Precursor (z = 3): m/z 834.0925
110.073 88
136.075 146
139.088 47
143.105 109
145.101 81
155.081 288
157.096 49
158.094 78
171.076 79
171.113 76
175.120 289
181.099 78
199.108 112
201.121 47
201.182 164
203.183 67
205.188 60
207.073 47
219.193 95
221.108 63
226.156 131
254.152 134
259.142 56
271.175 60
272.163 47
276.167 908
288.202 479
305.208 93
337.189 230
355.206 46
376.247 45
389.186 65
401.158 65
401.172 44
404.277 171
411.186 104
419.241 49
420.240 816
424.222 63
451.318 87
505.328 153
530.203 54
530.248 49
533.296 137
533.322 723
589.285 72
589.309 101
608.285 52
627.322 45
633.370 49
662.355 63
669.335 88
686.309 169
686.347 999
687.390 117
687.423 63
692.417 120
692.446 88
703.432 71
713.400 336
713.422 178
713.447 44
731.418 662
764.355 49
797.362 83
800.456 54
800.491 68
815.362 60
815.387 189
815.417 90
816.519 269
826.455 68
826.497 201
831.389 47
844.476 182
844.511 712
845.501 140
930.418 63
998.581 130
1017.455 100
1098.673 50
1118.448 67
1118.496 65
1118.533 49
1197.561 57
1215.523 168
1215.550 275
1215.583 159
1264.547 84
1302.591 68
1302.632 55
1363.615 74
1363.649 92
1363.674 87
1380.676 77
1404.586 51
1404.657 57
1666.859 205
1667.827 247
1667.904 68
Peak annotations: y6 686.347, y2 276.167, b1 420.240, b2 533.322, b5 844.511, b4 731.418, y1 175.120, int. PG 155.081, y11 1215.550, a5 816.519, b5-H2O 826.497, y7 815.387, b4-H2O 713.422, a2 505.328, int. PGV 254.152, b7 998.581, int. PT 199.108, int. PPTD 411.186, y9 1017.455, y1-NH3 158.094, int. PT-H2O 181.099, int. PT-CO 171.113, y5 589.285, a4 703.432, b14-H2O 1667.904, y12 1302.591, y10 1118.496, y8 930.418, y2-NH3 259.142, y11^2+ 608.285, int. GV 157.096, int. VT 201.121
Candidate sequences: {"[+304.2054]-DLPTIPGVTSPTSDEPPTDTR": 0.99}
Modifications: an iTRAQ 8-plex tag on the N-terminus | Error: -3.6 ppm | Share of listed intensity explained: 55% | Cleavages seen: 15 of 20 | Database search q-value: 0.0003 | Organism: Felis catus | Measured neutral mass: 2499.256 Da | Stretches of unproven order: P3-T4, P6-G7, V8-T9, P17-D19

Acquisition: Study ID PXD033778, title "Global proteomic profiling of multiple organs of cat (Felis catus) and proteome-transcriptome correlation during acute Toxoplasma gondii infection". The sample was obtained from Felis catus. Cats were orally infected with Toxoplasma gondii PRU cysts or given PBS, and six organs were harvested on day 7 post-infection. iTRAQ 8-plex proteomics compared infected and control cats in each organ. Sample details: time: 7 days post-infection. Peptides were produced with trypsin as the protease. Source instrument: TripleTOF 5600.